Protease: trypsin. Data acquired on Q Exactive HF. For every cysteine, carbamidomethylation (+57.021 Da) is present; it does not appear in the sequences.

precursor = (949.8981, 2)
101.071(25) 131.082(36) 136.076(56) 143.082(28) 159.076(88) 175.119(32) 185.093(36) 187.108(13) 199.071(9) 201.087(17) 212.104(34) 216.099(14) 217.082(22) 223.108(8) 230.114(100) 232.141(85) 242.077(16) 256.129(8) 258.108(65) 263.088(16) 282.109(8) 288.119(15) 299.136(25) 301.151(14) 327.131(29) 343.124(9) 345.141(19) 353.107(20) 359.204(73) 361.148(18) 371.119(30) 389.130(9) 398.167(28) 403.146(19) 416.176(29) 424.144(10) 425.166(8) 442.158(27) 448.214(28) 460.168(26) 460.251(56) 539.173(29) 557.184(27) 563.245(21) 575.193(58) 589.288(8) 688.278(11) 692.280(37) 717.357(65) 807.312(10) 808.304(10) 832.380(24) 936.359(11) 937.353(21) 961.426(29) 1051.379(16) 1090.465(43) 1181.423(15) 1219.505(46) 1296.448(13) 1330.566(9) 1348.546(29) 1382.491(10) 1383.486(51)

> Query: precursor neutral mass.
The neutral mass is 1897.782 Da, from (m/z − 1.00728) × 2.

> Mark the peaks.
175.119 = y1+ | 359.204 = y3+ | 460.251 = y4+ | 589.288 = y5+ | 717.357 = y6+ | 832.380 = y7+ | 961.426 = y8+ | 1090.465 = y9+ | 1219.505 = y10+ | 1348.546 = y11+ | 361.148 = b3-H2O+ | 223.108 = a2+ | 301.151 = internal QTA | 101.071 = imm Q | 136.076 = imm Y

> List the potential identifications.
{"YSQTAEEEEDQETPSR": "almost certain, 99%"}

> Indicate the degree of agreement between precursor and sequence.
The m/z should be 949.8980 in theory, so the error is +0.2 ppm.